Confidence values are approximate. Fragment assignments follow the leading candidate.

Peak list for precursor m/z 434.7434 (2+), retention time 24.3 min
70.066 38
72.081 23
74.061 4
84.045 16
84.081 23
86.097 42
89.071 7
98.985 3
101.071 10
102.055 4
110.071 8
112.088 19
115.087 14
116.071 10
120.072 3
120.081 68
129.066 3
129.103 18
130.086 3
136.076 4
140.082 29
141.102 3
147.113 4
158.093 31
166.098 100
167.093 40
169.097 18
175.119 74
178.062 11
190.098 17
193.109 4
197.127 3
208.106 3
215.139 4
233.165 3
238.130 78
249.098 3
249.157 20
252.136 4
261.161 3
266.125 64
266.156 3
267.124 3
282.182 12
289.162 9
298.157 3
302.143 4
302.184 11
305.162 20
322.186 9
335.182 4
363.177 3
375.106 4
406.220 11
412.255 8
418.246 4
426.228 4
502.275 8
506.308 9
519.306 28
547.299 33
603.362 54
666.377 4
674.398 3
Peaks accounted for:
  175.12 y1 +R
  322.19 y2 +F
  506.31 y4 +AL
  603.36 y5 +P
  302.18 y5++
  674.40 y6 +A
  266.13 b2 +H[+57.0215]A
  363.18 b3 +P
  547.30 b5 +AL
  158.09 y1-NH3
  305.16 y2-NH3
  418.25 y3-NH3
  167.09 a1
  238.13 a2
  335.18 a3
  519.31 a5
  426.23 prec-NH3++
  141.10 AP-CO internal
  169.10 AP internal
  233.17 LF-CO internal
  261.16 LF internal
  282.18 PAL internal
  70.07 imm P
  86.10 imm L/I
  110.07 imm H
  112.09 imm R-NH3
  120.08 imm F
Peptide candidates:
1) H[+57.0215]APALFR	medium, 65%
2) [+57.0215]-HAPALFR	very low, 25%
Observed mass: 867.472 Da

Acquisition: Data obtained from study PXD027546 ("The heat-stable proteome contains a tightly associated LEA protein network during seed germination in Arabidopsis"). The sample was obtained from Arabidopsis thaliana. Sample conditions: strain: Col-0; genotype: wild type; extract: heat-stable protein fraction. The protease used was trypsin. Recorded with HCD fragmentation (instrument: Q Exactive HF).